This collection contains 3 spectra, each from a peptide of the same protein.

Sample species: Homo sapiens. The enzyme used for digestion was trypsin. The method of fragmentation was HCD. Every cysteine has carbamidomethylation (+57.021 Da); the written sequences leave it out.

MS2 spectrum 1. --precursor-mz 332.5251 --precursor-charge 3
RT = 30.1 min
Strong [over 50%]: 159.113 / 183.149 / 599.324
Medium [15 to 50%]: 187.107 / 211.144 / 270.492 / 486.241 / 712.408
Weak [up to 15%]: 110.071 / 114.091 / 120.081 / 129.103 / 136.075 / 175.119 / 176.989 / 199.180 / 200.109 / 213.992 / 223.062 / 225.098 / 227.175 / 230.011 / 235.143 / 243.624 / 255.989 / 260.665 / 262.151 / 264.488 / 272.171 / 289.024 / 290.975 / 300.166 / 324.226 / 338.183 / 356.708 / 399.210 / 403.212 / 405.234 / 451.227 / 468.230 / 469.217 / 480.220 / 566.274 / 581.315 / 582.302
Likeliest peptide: SVPIISHSR (confidence 99%)
Identified fragments:
  110.071 imm H
  159.113 a2
  175.119 y1
  183.149 int PI-CO
  187.107 b2
  199.180 int II-CO
  200.109 y3^2+
  211.144 int PI
  225.098 int SH
  227.175 int II
  243.624 y4^2+
  262.151 y2
  270.492 y7^3+
  300.166 y5^2+
  324.226 int PII
  338.183 int ISH
  356.708 y6^2+
  399.210 y3
  405.234 y7^2+
  468.230 y4-H2O
  469.217 y4-NH3
  486.241 y4
  581.315 y5-H2O
  582.302 y5-NH3
  599.324 y5
  712.408 y6

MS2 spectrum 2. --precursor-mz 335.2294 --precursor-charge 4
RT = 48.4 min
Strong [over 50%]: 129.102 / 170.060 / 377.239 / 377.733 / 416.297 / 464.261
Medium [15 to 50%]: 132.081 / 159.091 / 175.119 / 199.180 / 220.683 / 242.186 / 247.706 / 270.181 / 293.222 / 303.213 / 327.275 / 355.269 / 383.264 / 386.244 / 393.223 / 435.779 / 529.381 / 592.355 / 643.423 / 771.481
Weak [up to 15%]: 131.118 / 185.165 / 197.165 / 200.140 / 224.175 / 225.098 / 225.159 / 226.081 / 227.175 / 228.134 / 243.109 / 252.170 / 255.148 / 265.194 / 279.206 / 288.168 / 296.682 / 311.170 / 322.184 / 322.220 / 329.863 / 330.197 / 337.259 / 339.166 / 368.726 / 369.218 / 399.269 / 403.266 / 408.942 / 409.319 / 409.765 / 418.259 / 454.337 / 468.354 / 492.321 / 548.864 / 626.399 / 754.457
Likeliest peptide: LKLLVQNILKR (confidence 99%)
Identified fragments:
  175.119 y1
  199.180 int LL-CO
  200.140 y3-NH3^2+
  224.175 b2-H2O
  225.159 b2-NH3
  227.175 int LL
  228.134 int VQ
  242.186 b2
  243.109 int QN
  265.194 y4^2+
  303.213 y2
  327.275 a3
  337.259 b3-H2O
  355.269 b3
  377.733 y6-NH3^2+
  386.244 y6^2+
  399.269 y3-NH3
  408.942 y10^3+
  416.297 y3
  435.779 y7^2+
  454.337 int KLLV
  468.354 b4
  492.321 y8^2+
  529.381 y4
  548.864 y9^2+
  626.399 y5-NH3
  643.423 y5
  754.457 y6-NH3
  771.481 y6

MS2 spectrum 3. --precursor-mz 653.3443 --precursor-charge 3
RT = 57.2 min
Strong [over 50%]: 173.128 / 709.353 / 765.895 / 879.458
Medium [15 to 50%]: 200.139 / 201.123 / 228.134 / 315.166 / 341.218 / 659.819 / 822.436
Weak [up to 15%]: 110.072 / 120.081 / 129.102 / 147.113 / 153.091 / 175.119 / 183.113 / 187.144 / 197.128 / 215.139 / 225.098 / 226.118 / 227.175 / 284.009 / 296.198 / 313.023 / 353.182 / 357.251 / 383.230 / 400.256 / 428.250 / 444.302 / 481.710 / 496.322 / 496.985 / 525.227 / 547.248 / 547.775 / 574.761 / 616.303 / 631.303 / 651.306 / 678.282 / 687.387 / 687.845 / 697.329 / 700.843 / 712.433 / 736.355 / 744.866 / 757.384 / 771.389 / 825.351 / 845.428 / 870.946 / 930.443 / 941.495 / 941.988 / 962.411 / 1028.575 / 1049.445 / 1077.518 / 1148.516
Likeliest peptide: SLNLLVSHFMENERIR (confidence 99%)
Identified fragments:
  110.072 imm H
  120.081 imm F
  173.128 a2
  175.119 y1
  183.113 b2-H2O
  200.139 int LN-CO
  201.123 b2
  225.098 int SH
  227.175 int LL
  228.134 int LN
  315.166 b3
  341.218 int LNL
  400.256 a4
  428.250 b4
  444.302 y3
  547.775 y8^2+
  616.303 y9^2+
  651.306 y10-NH3^2+
  659.819 y10^2+
  687.387 y5
  700.843 y11-NH3^2+
  709.353 y11^2+
  757.384 y12-NH3^2+
  765.895 y12^2+
  822.436 y13^2+
  870.946 y14-NH3^2+
  879.458 y14^2+
  930.443 y7-NH3
  1077.518 y8-NH3

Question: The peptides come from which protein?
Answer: Ephexin-1 (NGEF, Q8N5V2).

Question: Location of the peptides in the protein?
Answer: SLNLLVSHFMENERIR (291-306), LKLLVQNILKR (419-429), SVPIISHSR (480-488).

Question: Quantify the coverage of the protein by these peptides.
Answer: Coverage = 36/710 residues = 5%.